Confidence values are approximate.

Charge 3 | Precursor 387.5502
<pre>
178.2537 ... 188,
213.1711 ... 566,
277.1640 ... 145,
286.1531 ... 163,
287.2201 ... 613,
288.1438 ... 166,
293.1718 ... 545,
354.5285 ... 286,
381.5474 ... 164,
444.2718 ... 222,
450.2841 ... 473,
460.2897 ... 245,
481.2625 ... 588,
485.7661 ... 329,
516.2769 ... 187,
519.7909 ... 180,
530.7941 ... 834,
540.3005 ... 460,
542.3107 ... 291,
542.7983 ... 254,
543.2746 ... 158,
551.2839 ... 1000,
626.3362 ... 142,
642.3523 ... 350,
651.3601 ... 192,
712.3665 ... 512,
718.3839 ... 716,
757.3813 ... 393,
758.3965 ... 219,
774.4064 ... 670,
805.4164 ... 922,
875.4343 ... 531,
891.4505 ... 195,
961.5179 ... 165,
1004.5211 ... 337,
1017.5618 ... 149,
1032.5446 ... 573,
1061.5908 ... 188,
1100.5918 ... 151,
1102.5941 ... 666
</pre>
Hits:
1. LRYMHSRVV [near certain]
Molecular formula: C51H85N17O12S; Monoisotopic mass: 1159.6284 Da; Precursor mass error: +0.3 ppm; Bond coverage: 7 of 8; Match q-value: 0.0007; Organism: Homo sapiens; Measured neutral mass: 1159.629 Da
Fragment matches:
c2: 287.2201
p-18^3: 381.5474
z4: 444.2718
c3: 450.2841
y4: 460.2897
c7^2: 481.2625
z8^2: 516.2769
c8^2: 530.7941
z6: 712.3665
c5: 718.3839
c6: 805.4164
z7: 875.4343
y7: 891.4505
c7: 961.5179
z8+1: 1032.5446

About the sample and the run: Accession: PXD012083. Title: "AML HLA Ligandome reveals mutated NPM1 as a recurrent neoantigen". The biological material was derived from Homo sapiens. The study profiles HLA class I and class II (HLA-DR) ligandomes of primary acute myeloid leukemia tumor samples and two AML cell lines to look for endogenous neoantigens from recurrent shared mutations such as NPM1. Thirteen patient PBMC samples were each measured three times with complementary acquisition methods on an Orbitrap Elite, and the cell lines were measured on a Fusion Lumos. Conditions of this sample: clinical group: acute myeloid leukemia; extract: HLA-bound peptides (immunoprecipitation). The samples were not digested with a protease. Peptides were fragmented with EThcD.